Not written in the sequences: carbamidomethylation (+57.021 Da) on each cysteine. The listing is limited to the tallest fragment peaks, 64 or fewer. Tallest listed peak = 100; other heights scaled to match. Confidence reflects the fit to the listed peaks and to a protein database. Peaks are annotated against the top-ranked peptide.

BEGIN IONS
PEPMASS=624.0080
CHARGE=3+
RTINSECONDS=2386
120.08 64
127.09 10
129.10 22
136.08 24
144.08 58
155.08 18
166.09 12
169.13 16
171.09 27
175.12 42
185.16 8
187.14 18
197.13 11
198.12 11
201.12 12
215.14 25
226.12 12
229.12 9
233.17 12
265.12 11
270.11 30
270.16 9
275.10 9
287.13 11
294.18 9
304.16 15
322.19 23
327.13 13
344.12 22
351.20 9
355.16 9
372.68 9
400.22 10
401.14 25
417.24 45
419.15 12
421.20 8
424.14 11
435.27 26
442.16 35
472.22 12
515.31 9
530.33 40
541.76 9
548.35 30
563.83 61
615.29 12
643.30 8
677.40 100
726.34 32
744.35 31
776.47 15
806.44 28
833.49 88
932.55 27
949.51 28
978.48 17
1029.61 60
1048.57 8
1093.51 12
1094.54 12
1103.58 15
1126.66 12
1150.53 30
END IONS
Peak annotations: 175.12 -> y1+ | 304.16 -> y2+ | 417.24 -> y3+ | 530.33 -> y4+ | 677.40 -> y5+ | 776.47 -> y6+ | 833.49 -> y7+ | 932.55 -> y8+ | 1029.61 -> y9+ | 515.31 -> y9++ | 1126.66 -> y10+ | 563.83 -> y10++ | 215.14 -> b2+ | 400.22 -> b4+ | 643.30 -> b7+ | 744.35 -> b8+ | 1094.54 -> b12+ | 287.13 -> y2-NH3+ | 197.13 -> b2-H2O+ | 726.34 -> b8-H2O+ | 187.14 -> a2+ | 294.18 -> int. PPV | 351.20 -> int. PPVG | 120.08 -> immonium F
Top candidate: ITGQGADTPPVGVFIIER
Probability correct: 0.99
Formula: C84H136N22O26; Monoisotopic mass: 1868.9996 Da; Precursor mass error: +1.4 ppm; Intensity explained: 52%; Source protein: Cadherin-1 (CDH1, P12830); Location: 192-209; Species: Homo sapiens; Neutral mass: 1869.002 Da; Order taken from the database: I1-T2, G3-Q4, G5-D7

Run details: Source species: Homo sapiens. Sample details: material: urine; clinical group: healthy; extract: protein fraction (ultrafiltration retentate, digested); fraction: fraction 3-5; method: LC-MS/MS, Q Exactive. Spectra were acquired by HCD fragmentation.